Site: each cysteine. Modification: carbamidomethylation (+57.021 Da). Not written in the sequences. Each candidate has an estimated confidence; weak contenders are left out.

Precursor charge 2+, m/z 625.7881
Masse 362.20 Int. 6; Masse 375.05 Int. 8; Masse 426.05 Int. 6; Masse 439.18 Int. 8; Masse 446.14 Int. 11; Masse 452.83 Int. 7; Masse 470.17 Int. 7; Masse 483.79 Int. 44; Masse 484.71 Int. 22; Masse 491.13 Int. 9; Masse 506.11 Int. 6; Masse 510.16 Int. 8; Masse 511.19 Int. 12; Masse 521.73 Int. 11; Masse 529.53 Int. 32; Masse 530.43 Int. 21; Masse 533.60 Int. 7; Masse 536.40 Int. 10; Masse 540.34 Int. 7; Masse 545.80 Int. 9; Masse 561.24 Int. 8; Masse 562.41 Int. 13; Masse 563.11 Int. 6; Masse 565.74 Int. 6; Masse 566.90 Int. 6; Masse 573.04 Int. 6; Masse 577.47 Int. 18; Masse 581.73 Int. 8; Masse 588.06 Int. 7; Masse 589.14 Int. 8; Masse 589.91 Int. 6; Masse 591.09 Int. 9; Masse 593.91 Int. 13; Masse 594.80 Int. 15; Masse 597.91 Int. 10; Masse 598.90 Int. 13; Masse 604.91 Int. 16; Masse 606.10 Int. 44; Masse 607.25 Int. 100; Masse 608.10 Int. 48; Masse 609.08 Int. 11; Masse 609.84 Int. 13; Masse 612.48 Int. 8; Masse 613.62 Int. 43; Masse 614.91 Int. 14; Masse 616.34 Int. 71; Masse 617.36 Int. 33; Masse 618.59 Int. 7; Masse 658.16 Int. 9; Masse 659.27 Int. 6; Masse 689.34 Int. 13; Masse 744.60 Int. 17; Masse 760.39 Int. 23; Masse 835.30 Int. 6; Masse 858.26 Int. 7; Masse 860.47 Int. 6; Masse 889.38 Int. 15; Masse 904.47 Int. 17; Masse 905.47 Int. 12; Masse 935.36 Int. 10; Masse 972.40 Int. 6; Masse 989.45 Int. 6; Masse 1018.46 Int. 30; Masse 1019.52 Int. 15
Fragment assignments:
m/z 446.14: y4
m/z 689.34: y6
m/z 760.39: y7
m/z 889.38: y8
m/z 1018.46: y9
m/z 362.20: b3
m/z 491.13: b4
m/z 989.45: b9
m/z 658.16: b6-H2O
m/z 858.26: b8-H2O
m/z 972.40: b9-NH3
m/z 616.34: precursor-H2O^2
m/z 1019.52: y9 13C
Hits:
  TMEEANEAISR, very strong
Modifications: none | Elemental formula: C49H83N15O21S | Calculated mass: 1249.5609 Da | Intensity explained: 22% | Backbone bonds with an ion: 6 of 10 | Protein match: RRM domain-containing protein (KP509_11G096500, A0A8T2TXL3) | Location: 144-154 | Species: Ceratopteris richardii | Neutral mass: 1249.562 Da | Residues whose order the peaks leave open: T1-M2, N6-E7, A8-I9, S10-R11

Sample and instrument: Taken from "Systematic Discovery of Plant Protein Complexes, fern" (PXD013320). The sample was obtained from Ceratopteris richardii. Sample details: run type: fraction series; material: frond extract; extract: native extract, size exclusion chromatography. Proteins were cut into peptides with trypsin. Acquisition instrument: Orbitrap Fusion. The fragment scans are low resolution (about ±0.5 m/z).